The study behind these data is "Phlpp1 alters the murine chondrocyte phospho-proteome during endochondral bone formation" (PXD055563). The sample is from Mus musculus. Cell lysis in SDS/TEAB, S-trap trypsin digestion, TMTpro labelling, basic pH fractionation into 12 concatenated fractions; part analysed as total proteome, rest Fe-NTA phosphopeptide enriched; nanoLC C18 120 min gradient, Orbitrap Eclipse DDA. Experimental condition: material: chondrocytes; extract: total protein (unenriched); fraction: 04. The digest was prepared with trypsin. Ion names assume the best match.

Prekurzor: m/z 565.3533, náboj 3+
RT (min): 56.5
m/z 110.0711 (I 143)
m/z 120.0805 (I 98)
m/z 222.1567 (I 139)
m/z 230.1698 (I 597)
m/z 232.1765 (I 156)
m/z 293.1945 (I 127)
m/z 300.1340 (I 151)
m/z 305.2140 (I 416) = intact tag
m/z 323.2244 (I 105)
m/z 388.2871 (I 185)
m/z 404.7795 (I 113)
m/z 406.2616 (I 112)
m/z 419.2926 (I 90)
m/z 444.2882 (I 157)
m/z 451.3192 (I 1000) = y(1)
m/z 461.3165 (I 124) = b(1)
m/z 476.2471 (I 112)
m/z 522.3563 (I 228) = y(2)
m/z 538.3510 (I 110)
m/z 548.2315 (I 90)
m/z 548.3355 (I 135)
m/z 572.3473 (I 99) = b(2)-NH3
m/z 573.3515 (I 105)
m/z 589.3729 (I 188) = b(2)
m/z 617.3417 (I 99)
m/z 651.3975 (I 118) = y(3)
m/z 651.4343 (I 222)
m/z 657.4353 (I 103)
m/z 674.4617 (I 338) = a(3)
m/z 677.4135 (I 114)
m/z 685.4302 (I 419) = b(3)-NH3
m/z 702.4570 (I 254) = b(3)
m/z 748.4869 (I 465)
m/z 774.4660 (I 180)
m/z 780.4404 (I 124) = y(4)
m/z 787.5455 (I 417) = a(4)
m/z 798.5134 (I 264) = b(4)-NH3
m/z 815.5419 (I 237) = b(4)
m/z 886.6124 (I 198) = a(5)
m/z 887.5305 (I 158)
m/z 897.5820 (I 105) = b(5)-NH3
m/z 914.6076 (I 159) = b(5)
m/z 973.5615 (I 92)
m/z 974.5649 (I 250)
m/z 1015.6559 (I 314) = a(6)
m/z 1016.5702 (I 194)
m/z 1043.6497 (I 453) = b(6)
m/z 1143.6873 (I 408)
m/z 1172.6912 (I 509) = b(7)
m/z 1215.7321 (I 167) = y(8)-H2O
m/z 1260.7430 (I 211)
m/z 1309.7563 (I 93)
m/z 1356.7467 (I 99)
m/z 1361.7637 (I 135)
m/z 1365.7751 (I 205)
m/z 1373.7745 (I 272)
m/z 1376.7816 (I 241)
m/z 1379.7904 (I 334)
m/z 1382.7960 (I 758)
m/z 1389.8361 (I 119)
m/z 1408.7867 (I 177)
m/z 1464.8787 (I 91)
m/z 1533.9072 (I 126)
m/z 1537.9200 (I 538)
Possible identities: {"(+304.21)-RQIIVEEAK(+304.21)": "99%"}
Calculated monoisotopic mass: 1693.0384 Da
Error: -0.2 ppm
Intensity explained: 42%
Bond coverage: 8 of 8
Source protein: Cofilin-2 (Cfl2, P45591)
Taxon: Mus musculus
Measured neutral mass: 1693.038 Da